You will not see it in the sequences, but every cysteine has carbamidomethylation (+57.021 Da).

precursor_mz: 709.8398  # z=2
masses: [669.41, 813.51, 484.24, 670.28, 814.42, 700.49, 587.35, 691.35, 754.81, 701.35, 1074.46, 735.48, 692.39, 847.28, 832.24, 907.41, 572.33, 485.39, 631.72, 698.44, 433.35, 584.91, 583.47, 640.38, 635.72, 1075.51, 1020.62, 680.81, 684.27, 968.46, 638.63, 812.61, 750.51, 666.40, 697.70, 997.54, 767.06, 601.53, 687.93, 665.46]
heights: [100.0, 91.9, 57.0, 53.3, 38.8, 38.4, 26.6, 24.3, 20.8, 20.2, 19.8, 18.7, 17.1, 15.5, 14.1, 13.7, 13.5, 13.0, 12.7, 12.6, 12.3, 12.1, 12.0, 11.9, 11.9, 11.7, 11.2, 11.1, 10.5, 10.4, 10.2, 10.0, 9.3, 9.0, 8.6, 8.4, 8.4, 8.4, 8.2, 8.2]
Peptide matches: {"SLEEIEMELSPAA": "90%"}
Formula: C60H99N13O24S
Theoretical neutral mass: 1417.6647 Da
Precursor mass error: +0.3 ppm
Matched intensity: 17%
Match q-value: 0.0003
Measured neutral mass: 1417.665 Da
Order not shown by the fragments: S1-I5, E6-M7, E8-L9, S10-A13
Fragment matches: 572.33 (b5) | 587.35 (y6) | 700.49 (prec-18^2) | 832.24 (b7) | 847.28 (y8) | 1074.46 (b9) | 1075.51 (b9 M+1)

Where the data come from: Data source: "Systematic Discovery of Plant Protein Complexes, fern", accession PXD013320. Source species: Ceratopteris richardii. Sample conditions: run type: fraction series; material: frond extract; extract: native extract, size exclusion chromatography. The proteins had been digested by trypsin. The instrument was Orbitrap Fusion. Low-resolution MS/MS; allow 0.5 m/z on fragment masses.